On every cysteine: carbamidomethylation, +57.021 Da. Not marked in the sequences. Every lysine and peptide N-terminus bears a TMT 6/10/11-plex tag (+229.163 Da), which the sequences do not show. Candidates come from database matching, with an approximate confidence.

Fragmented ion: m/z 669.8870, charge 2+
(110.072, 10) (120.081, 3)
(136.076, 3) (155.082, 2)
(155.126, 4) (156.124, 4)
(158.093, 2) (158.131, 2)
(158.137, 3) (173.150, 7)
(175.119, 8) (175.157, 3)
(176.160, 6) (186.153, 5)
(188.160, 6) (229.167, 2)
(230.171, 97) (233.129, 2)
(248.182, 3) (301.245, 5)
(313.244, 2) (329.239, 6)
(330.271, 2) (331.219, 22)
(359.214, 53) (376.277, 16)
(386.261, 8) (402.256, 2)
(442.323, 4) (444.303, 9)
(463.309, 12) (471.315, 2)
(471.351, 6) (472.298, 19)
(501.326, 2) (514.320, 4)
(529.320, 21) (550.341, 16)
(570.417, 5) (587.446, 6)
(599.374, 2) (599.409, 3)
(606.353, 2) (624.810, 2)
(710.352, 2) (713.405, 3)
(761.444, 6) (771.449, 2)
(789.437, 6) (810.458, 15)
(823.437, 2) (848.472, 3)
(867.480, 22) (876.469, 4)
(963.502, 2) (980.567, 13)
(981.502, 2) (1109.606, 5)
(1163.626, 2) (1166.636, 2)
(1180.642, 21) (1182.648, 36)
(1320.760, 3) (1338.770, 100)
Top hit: ELGPYSSK - high
Modifications: only the fixed ones; Molecular formula: C55[13C]8H101N11[15N]2O18; Theoretical neutral mass: 1337.7597 Da; Mass error: -0.2 ppm; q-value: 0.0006; Source protein: Calpain-2 catalytic subunit (CAPN2, P17655); Residues: 62-69; Precursor neutral mass: 1337.759 Da; Residues whose order the peaks leave open: none
Fragment assignments:
* 136.076 = immonium Y
* 230.171 = intact tag
* 331.219 = a1
* 359.214 = b1
* 376.277 = y1
* 444.303 = a2
* 463.309 = y2
* 472.298 = b2
* 501.326 = a3
* 529.320 = b3
* 550.341 = y3
* 713.405 = y4
* 761.444 = a5
* 789.437 = b5
* 810.458 = y5
* 848.472 = a6
* 867.480 = y6
* 876.469 = b6
* 963.502 = b7
* 980.567 = y7
* 1338.770 = precursor

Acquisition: In terms of species, the sample is from Homo sapiens. The sample: strain: iPSC line with NKX2-1 GFP and SFTPC tdTomato reporters; material: iPSC-derived alveolar epithelial type 2 cells; genotype: doxycycline-inducible KRAS G12D in AAVS1; extract: whole proteome; tmt mix: doxycycline vs vehicle. Proteolysis: trypsin. Note that the instrument was Q Exactive HF-X. Fragment m/z values are singly charged equivalents where a charge could be assigned, and as recorded otherwise.